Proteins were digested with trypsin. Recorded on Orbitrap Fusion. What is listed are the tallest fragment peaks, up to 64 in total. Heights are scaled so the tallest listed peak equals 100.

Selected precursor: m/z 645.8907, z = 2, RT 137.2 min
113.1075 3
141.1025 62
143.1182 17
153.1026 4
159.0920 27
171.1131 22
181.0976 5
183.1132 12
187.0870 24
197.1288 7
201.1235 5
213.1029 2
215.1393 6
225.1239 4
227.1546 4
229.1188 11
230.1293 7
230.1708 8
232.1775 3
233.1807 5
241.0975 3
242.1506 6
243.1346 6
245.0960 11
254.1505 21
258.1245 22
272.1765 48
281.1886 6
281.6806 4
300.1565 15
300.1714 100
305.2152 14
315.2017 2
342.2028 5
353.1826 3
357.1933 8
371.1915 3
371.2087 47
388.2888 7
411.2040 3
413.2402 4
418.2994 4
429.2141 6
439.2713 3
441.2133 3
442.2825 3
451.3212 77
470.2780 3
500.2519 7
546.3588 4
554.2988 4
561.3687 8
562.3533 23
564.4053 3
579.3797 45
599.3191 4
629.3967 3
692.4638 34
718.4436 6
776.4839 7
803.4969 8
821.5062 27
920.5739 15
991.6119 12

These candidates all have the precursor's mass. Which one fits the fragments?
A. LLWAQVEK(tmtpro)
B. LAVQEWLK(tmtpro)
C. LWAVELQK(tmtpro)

C, peptide LWAVELQK(tmtpro). How many b and y ions does each candidate match? 1 for A, 2 for B and 10 for C.

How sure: almost certain, 99%
Annotation: b2 = 300.17; y1 = 451.32; a2 = 272.18; b3 = 371.21; y2 = 579.38; y3 = 692.46; imm. W = 159.09; y4 = 821.51; y2-NH3 = 562.35; int(AV) = 171.11; int(WA) = 258.12; int(AV-CO) = 143.12; int(AVE) = 300.16; y5 = 920.57; cleaved tag = 305.22; y6 = 991.61; int(VE) = 229.12; y4-H2O = 803.50; int(WAV) = 357.19; y2-H2O = 561.37; int(WA-CO) = 230.13; int(LQ) = 242.15; int(EL-CO) = 215.14; int(EL) = 243.13; int(VEL) = 342.20; int(VE-CO) = 201.12; b5 = 599.32; int(AVEL) = 413.24; int(EL-H2O) = 225.12; int(ELQ-H2O) = 353.18; a4 = 442.28; int(ELQ) = 371.19; b4 = 470.28